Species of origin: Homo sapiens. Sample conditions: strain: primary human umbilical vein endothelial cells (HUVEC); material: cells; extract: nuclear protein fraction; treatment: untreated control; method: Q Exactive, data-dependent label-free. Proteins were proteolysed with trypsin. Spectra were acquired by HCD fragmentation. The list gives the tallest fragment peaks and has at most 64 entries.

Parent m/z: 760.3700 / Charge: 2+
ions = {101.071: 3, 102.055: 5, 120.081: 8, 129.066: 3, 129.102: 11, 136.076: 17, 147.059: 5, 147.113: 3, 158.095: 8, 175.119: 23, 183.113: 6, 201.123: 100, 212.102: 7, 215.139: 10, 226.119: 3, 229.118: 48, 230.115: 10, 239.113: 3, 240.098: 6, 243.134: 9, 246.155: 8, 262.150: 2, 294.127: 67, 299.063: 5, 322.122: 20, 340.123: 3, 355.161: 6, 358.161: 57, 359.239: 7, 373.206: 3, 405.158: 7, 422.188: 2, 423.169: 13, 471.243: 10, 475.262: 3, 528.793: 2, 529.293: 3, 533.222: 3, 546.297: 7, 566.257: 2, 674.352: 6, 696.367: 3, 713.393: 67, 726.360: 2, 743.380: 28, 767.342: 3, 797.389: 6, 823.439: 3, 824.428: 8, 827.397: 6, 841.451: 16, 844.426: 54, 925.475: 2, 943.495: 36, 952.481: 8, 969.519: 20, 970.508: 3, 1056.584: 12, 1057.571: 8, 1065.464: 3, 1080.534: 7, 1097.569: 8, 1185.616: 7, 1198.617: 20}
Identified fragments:
y1	175.12
y2	246.16
y3	359.24
y6	713.39
y7	841.45
y8	969.52
y9	1097.57
y10	1198.62
b2	322.12
b3	423.17
y1-17	158.10
y6-17	696.37
y7-18	823.44
y7-17	824.43
y8-17	952.48
y9-17	1080.53
b3-18	405.16
b4-18	533.22
a1	147.06
a2	294.13
internal PQE	355.16
Imm-Q	101.07
Imm-E	102.06
Imm-F	120.08
ID: (carb)-MFTQQQPQELAR
Confidence: 99%
Error: +0.4 ppm
Matched intensity: 40%
Cleavages seen: 8 of 11
Organism: Homo sapiens
Observed mass: 1518.725 Da
Residues whose order the peaks leave open: M1-F2, P7-E9